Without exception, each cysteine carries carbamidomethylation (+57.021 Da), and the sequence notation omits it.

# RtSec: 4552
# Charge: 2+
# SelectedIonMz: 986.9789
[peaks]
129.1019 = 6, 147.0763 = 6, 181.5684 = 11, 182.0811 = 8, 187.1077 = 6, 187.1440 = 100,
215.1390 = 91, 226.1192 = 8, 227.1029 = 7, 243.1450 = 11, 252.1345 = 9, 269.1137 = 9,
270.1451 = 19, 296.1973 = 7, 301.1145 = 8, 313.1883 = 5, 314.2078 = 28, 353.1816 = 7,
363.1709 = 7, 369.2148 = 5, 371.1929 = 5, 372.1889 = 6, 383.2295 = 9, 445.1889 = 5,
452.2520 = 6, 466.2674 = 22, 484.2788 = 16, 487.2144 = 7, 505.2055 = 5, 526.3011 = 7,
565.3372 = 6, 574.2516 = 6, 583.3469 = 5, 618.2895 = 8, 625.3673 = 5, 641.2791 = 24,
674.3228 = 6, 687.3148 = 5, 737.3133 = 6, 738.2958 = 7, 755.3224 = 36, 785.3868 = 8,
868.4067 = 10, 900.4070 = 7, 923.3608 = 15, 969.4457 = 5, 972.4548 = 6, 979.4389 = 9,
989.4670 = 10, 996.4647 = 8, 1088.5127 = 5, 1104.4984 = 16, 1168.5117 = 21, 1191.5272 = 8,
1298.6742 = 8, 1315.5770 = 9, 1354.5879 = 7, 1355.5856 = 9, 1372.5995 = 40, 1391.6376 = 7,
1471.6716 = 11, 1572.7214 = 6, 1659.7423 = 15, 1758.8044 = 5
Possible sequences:
1) TIVSTVGFGDQINKEDSY, 99%
Mods: none | Molecular formula: C86H133N21O32 | Explained intensity: 66% | Protein: Septin-6 (SEPTIN6, Q14141) | Residues: 98-115 | Organism: Homo sapiens
Matched peaks: 182.0811 -> y1, 187.1077 -> internal VS, 187.1440 -> a2, 215.1390 -> b2, 243.1450 -> internal NK, 269.1137 -> y2, 296.1973 -> b3-H2O, 301.1145 -> internal GDQ, 314.2078 -> b3, 372.1889 -> internal NKE, 383.2295 -> b4-H2O, 484.2788 -> b5-H2O, 487.2144 -> internal NKED, 583.3469 -> b6-H2O, 641.2791 -> y5, 737.3133 -> y6-H2O, 738.2958 -> y6-NH3, 755.3224 -> y6, 868.4067 -> y7, 979.4389 -> y8-NH3, 996.4647 -> y8, 1168.5117 -> y10, 1315.5770 -> y11, 1354.5879 -> y12-H2O, 1355.5856 -> y12-NH3, 1372.5995 -> y12, 1471.6716 -> y13, 1572.7214 -> y14, 1659.7423 -> y15

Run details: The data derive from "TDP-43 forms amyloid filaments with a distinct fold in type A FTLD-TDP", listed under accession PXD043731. The sample material stems from Homo sapiens. The study determines cryo-EM structures of assembled TDP-43 filaments from prefrontal cortex of individuals with type A FTLD-TDP. Mass spectrometry of the sarkosyl-insoluble, pronase-treated filament fraction was used to identify post-translational modifications of assembled TDP-43. The two runs are STAGE-tip fractions of chymotryptic digests; there is no control group. Enzymatic digestion was performed using chymotrypsin. Which instrument and fragmentation? Orbitrap Eclipse and HCD.